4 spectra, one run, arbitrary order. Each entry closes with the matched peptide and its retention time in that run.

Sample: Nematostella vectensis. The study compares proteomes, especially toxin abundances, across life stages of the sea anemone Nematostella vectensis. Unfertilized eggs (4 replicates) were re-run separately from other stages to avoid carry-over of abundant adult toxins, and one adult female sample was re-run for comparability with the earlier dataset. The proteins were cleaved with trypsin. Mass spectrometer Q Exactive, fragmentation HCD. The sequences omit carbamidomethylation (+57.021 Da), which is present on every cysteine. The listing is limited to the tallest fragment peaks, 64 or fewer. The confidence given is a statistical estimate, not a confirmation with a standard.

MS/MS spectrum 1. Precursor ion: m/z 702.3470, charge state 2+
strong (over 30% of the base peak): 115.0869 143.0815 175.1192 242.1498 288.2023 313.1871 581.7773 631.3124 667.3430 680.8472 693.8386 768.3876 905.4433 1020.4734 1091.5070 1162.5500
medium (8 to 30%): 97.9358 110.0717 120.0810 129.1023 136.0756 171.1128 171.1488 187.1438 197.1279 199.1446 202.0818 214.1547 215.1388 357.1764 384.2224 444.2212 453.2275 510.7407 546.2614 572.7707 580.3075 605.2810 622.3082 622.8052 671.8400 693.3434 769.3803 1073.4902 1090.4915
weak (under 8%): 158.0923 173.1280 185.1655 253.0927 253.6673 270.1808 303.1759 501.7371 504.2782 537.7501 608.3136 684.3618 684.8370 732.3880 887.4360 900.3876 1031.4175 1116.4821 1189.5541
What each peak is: immonium H at 110.07; a(1) at 115.09; immonium Y at 136.08; b(1) at 143.08; y(1)-NH3 at 158.09; int VA at 171.11; y(1) at 175.12; a(2) at 214.15; b(2) at 242.15; int DH at 253.09; y(2) at 288.20; b(3) at 313.19; int VAAD at 357.18; b(4) at 384.22; y(7)-H2O 2+ at 444.22; y(7) 2+ at 453.23; y(8)-H2O 2+ at 501.74; y(8) 2+ at 510.74; y(9)-NH3 2+ at 537.75; y(9) 2+ at 546.26; y(10)-H2O 2+ at 572.77; y(4) at 580.31; y(10) 2+ at 581.78; y(11)-H2O 2+ at 622.31; y(11)-NH3 2+ at 622.81; y(11) 2+ at 631.31; y(5) at 667.34; precursor-H2O 2+ at 693.34; precursor-NH3 2+ at 693.84; y(6) at 768.39; y(7)-H2O at 887.44; y(7) at 905.44; y(8) at 1020.47; y(9)-H2O at 1073.49; y(9) at 1091.51; y(10) at 1162.55
Proposed peptide: [Carbamyl]-VVAADHTSYELR (0.90)
tR = 73.4 min

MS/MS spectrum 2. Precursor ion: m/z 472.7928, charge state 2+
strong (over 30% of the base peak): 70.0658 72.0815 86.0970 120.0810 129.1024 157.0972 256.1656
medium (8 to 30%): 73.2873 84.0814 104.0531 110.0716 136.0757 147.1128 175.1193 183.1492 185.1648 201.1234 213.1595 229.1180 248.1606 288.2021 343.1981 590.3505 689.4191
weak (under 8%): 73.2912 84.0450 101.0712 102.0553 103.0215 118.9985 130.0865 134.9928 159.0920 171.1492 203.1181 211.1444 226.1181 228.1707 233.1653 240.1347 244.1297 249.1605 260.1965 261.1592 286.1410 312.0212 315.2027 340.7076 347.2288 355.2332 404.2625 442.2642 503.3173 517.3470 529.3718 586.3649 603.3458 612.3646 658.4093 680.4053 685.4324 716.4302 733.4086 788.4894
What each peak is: immonium V at 72.08; immonium K-NH3 at 84.08; immonium L/I at 86.10; a(1) at 129.10; y(1)-NH3 at 130.09; y(1) at 147.11; b(1) at 157.10; int VT at 201.12; int VSG-H2O at 226.12; a(2) at 228.17; int VSG at 244.13; y(2) at 248.16; b(2) at 256.17; int VVSG at 343.20; y(3) at 347.23; b(3) at 355.23; b(4) at 442.26; y(5) at 503.32; y(6) at 590.35; y(7) at 689.42; y(8) at 788.49
Proposed peptide: [Carbamyl]-LVVSGVVTK (0.90)
tR = 94.1 min

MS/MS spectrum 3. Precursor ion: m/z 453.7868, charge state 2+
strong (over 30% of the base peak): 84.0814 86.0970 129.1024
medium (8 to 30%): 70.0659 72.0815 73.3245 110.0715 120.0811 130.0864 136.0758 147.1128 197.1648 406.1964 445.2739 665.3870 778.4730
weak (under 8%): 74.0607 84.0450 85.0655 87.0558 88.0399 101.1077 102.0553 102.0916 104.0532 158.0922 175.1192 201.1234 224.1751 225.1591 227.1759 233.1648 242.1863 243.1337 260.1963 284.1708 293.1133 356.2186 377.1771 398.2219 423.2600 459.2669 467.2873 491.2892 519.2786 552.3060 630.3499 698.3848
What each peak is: immonium E-H2O at 84.05; immonium K-NH3 at 84.08; immonium L/I at 86.10; a(1) at 101.11; immonium E at 102.06; y(1)-H2O at 129.10; y(1)-NH3 at 130.09; immonium Y at 136.08; y(1) at 147.11; b(2)-H2O at 224.18; b(2)-NH3 at 225.16; b(2) at 242.19; y(2) at 260.20; int ILE at 356.22; int LEY at 406.20; y(3) at 423.26; precursor-NH3 2+ at 445.27; b(4)-NH3 at 467.29; int ILEY at 519.28; y(4) at 552.31; b(5)-NH3 at 630.35; y(5) at 665.39; y(6) at 778.47
Proposed peptide: KILEYLK (0.99)
tR = 54.6 min

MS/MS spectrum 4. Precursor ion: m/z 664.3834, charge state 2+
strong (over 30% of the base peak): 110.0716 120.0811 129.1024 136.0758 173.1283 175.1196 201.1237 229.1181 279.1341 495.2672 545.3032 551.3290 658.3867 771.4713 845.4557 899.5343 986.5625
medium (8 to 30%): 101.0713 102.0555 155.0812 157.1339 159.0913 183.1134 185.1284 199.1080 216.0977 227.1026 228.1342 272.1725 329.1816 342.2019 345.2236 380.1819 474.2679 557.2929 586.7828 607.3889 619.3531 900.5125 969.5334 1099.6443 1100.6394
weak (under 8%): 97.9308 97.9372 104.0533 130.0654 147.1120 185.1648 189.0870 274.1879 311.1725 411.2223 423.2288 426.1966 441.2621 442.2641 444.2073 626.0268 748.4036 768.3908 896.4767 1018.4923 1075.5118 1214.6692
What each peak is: immonium Q at 101.07; immonium E at 102.06; y(1) at 175.12; a(2) at 201.12; b(2) at 229.12; y(2) at 274.19; int ISQ-H2O at 311.17; int ISQ at 329.18; b(3) at 342.20; y(3) at 345.22; b(4)-H2O at 411.22; y(8)-H2O 2+ at 441.26; int ISQL at 442.26; int DISQ at 444.21; y(4) at 474.27; y(5) at 545.30; b(5) at 557.29; y(6) at 658.39; y(7) at 771.47; y(8) at 899.53; y(9)-NH3 at 969.53; y(9) at 986.56; y(10) at 1099.64; y(10) M+1 at 1100.64; y(11) at 1214.67
Proposed peptide: IDISQLLAEAVR (0.99)
tR = 134.8 min